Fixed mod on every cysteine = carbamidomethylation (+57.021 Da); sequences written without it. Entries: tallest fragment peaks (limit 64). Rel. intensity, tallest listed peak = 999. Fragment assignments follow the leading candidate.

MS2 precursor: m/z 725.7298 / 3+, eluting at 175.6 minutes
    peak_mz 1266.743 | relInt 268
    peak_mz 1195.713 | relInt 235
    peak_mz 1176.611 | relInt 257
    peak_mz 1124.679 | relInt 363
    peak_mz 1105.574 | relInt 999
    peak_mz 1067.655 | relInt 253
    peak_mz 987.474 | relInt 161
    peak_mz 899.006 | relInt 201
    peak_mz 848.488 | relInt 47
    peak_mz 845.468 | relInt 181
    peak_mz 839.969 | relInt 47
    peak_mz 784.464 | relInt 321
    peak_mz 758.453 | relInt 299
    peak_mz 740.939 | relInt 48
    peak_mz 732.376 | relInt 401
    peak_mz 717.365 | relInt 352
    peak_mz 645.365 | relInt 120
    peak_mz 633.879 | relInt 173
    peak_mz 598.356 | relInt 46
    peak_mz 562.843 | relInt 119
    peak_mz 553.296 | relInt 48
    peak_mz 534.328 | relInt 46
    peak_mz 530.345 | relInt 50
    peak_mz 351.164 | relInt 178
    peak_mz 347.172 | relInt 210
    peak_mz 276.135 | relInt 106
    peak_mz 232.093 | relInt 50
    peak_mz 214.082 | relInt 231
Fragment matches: 530.345 (y4), 645.365 (y5 +D), 758.453 (y6 +L), 1067.655 (y9 +PLV), 534.328 (y9++), 1124.679 (y10 +G), 562.843 (y10++), 1195.713 (y11 +A), 598.356 (y11++), 1266.743 (y12 +A), 633.879 (y12++), 740.939 (y14++ +TI), 784.464 (y15++ +S), 848.488 (y16++ +Q), 899.006 (y17++ +T), 232.093 (b3 +SSG), 839.969 (y16-NH3++), 214.082 (b3-H2O)
Best hit: SSGFTQSTIAAGPLVLDLNRK 99%
Elemental formula: C95H159N27O31 | Calculated monoisotopic mass: 2174.1695 Da | From protein: Two component system DNA-binding transcriptional dual regulator (phoP, Q88NM1) | Organism: Pseudomonas putida | Order taken from the database: S1-G3, T8-I9, P13-V15, L18-K21

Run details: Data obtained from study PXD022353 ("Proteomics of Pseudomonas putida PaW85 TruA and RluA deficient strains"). The sample analysed here came from Pseudomonas putida KT2440. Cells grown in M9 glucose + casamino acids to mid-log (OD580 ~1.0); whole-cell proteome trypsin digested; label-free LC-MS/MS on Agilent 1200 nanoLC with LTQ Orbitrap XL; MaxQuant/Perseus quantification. Experimental condition: strain: PaW85 (KT2440 isogenic); material: whole cells; genotype: truA deletion; medium: M9 glucose + casamino acids; time: mid-log phase. The digestion used trypsin. These spectra were measured on LTQ Orbitrap XL.